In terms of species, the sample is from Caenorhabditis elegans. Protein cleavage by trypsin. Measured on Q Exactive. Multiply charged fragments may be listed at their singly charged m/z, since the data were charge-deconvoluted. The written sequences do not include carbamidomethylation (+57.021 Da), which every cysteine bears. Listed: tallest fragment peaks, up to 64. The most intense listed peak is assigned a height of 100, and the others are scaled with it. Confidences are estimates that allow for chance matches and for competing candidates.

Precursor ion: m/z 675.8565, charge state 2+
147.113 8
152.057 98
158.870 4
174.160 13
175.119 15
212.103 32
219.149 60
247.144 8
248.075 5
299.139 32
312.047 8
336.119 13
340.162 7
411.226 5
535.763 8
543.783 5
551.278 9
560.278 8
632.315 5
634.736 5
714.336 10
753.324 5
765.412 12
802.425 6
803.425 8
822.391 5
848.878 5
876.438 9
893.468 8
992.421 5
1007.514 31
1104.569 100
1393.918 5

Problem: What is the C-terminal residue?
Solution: K, lysine.

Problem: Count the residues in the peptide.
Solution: The peptide is 11 residues long.

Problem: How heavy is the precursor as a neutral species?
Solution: It comes to 1349.698 Da, via (m/z − 1.00728) × 2.

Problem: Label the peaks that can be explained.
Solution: 147.113 (y1), 212.103 (internal PN), 219.149 (a2), 247.144 (b2), 340.162 (internal PNQ), 543.783 (y9-H2O++), 551.278 (y4), 765.412 (y6), 876.438 (y7-NH3), 893.468 (y7), 1007.514 (y8), 1104.569 (y9)

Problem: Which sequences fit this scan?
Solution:
  FVPNQTLEFQK, 99%